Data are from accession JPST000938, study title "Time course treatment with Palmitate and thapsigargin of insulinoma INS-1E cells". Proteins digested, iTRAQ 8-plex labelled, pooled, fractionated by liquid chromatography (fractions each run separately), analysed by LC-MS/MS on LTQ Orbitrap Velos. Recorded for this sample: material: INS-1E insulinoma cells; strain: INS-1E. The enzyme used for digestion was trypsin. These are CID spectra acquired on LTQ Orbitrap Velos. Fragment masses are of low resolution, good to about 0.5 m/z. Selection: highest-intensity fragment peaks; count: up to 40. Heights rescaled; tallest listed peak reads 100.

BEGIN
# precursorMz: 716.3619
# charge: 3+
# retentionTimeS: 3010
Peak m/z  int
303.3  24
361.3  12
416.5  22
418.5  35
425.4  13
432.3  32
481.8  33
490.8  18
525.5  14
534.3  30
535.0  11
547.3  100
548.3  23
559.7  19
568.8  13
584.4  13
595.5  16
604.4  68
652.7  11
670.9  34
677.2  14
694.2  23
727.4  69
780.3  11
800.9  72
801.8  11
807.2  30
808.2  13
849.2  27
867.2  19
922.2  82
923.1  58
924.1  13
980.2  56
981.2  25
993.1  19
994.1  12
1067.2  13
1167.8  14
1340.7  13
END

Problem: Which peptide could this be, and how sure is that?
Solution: [+304.2054]-LSTSSSISSADLFDEQR 99%

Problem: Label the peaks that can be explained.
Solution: 432.3 -> y3; 490.8 -> b7++; 534.3 -> b8++; 547.3 -> y4; 548.3 -> y4 isotope; 568.8 -> b9-H2O++; 584.4 -> y10++; 604.4 -> b10-H2O++; 670.9 -> b11++; 677.2 -> y5-NH3; 694.2 -> y5; 727.4 -> b12++; 780.3 -> b5; 800.9 -> b13++; 807.2 -> y6; 808.2 -> y6 isotope; 849.2 -> b6-H2O or b14-H2O++; 867.2 -> b6; 922.2 -> y7; 923.1 -> y7 isotope; 980.2 -> b7; 981.2 -> b7 isotope; 993.1 -> y8; 994.1 -> y8 isotope; 1067.2 -> b8; 1340.7 -> b11

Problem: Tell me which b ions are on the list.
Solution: b5, b6, b7, b8, b11, b12 and b13.

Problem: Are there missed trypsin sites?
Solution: No missed cleavages.